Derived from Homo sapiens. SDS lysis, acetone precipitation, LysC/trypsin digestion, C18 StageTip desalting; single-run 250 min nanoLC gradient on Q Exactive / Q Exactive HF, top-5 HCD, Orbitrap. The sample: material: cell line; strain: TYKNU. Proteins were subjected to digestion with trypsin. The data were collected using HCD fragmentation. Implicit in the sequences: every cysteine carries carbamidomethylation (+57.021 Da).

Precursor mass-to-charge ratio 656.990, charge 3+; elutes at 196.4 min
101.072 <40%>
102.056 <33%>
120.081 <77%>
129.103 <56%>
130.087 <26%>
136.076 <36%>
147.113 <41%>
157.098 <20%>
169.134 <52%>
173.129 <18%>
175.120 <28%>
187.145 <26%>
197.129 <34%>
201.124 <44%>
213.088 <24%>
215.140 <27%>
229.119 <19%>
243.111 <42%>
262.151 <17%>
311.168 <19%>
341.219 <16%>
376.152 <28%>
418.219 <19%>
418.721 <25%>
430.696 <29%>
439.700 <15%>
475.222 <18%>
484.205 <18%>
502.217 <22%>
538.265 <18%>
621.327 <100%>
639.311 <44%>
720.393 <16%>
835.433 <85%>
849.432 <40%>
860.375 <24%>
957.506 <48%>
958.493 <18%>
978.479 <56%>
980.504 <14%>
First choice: PSETSFQTLEEVPDYVK
Est. probability: 90%
Alternative assignments: none close
Mods: none | Explained intensity: 50% | Cleavages seen: 6 of 16 | Protein: Alkylglycerol monooxygenase (AGMO, Q6ZNB7) | Residues: 25-41 | Neutral mass: 1967.948 Da | Order not fixed by the main ion series: P1-S5, F6-L9, P13-V16
Fragment ions: y5 621.327; imm. F 120.081; y1-H2O 129.103; y8 978.479; y1 147.113; imm. Q 101.072; y7 849.432; imm. Y 136.076; imm. E 102.056; int. PDY 376.152; y1-NH3 130.087; b8-H2O 860.375; b5 502.217; a2 157.098; y5 2+ 311.168; int. VPDY 475.222; b5-H2O 484.205; y6 720.393